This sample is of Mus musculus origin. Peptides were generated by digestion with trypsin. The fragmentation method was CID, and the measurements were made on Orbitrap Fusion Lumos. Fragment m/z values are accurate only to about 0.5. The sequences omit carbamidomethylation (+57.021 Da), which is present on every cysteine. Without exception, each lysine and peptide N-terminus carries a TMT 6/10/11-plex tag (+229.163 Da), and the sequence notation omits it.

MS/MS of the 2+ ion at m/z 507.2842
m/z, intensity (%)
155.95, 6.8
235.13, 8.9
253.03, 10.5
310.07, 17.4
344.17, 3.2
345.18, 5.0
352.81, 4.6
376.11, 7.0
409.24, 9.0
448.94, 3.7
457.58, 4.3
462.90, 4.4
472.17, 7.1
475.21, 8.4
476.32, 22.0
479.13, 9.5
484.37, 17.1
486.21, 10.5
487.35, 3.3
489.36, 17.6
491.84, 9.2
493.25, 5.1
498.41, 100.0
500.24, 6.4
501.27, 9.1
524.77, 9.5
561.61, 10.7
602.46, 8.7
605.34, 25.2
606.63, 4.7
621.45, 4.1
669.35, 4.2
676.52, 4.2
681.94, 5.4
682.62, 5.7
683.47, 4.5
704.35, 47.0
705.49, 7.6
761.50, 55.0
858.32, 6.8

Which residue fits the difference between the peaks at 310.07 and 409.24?
Spacing 99.17 -> valine (V), residue mass 99.07.

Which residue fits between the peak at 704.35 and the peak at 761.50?
A residue mass of 57.02, that of glycine (G), matches the observed gap of 57.15.

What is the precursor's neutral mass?
1012.554 Da [(m/z − 1.00728) × 2].

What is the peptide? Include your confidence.
DFLVGPH
Confidence in the match: 0.99
Next best: none close

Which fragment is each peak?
{"155.95": "y1 +H", "253.03": "y2 +P", "310.07": "y3 +G", "409.24": "y4 +V", "669.35": "y6 +FL", "345.18": "b1 +D", "605.34": "b3 +FL", "704.35": "b4 +V", "761.50": "b5 +G", "858.32": "b6 +P", "235.13": "y2-H2O", "498.41": "prec-H2O^2", "705.49": "b4+i"}

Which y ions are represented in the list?
y1, y2, y3, y4 and y6.

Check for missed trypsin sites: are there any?
None.